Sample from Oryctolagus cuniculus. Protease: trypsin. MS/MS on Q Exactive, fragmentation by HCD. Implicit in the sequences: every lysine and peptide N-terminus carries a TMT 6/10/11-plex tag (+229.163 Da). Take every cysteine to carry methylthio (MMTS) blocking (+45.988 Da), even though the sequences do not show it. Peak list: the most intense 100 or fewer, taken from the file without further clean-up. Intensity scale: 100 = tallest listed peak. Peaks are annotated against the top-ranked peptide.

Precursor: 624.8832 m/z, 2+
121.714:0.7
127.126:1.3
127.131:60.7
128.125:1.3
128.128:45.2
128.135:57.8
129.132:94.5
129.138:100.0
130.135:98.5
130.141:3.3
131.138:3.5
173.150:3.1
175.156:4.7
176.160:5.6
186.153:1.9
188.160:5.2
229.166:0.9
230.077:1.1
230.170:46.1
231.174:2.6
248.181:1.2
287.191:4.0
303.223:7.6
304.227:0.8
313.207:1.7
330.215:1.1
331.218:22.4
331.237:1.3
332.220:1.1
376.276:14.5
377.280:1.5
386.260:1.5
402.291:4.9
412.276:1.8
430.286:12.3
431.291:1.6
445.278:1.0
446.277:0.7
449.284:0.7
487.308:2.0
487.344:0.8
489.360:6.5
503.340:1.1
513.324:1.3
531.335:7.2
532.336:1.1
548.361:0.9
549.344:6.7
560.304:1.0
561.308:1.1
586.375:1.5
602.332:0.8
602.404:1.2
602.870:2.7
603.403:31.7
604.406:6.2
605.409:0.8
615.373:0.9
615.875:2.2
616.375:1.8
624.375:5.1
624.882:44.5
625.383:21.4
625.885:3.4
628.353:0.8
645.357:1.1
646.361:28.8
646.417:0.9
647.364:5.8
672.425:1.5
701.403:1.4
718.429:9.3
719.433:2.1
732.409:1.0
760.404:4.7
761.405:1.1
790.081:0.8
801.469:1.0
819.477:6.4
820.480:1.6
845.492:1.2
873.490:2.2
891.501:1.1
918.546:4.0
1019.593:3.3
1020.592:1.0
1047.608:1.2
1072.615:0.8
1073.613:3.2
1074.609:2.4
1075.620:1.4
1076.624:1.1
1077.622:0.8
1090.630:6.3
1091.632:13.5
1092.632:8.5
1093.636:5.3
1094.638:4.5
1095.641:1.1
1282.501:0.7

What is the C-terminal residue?
Lysine (K)

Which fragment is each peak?
* 127.126 = tag reporter
* 127.131 = tag reporter
* 128.125 = tag reporter
* 128.128 = tag reporter
* 128.135 = tag reporter
* 129.132 = tag reporter
* 129.138 = tag reporter
* 130.135 = tag reporter
* 130.141 = tag reporter
* 131.138 = tag reporter
* 230.170 = tag ion
* 231.174 = tag ion isotope
* 303.223 = a1
* 304.227 = a1 isotope
* 331.218 = b1
* 332.220 = b1 isotope
* 376.276 = y1
* 377.280 = y1 isotope
* 402.291 = a2
* 412.276 = b2-H2O
* 430.286 = b2
* 431.291 = b2 isotope
* 489.360 = y2
* 586.375 = y3-NH3
* 603.403 = y3
* 604.406 = y3 isotope
* 605.409 = y3 2nd isotope
* 615.875 = precursor-H2O++
* 616.375 = precursor-H2O++ isotope
* 624.882 = precursor++
* 625.383 = precursor++ isotope
* 625.885 = precursor++ 2nd isotope
* 628.353 = b4-H2O
* 646.361 = b4
* 647.364 = b4 isotope
* 732.409 = a5
* 760.404 = b5
* 761.405 = b5 isotope
* 801.469 = y5-H2O
* 819.477 = y5
* 820.480 = y5 isotope
* 845.492 = a6
* 873.490 = b6
* 918.546 = y6

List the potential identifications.
TVSENLK
How sure: 0.90
Could also be: none in contention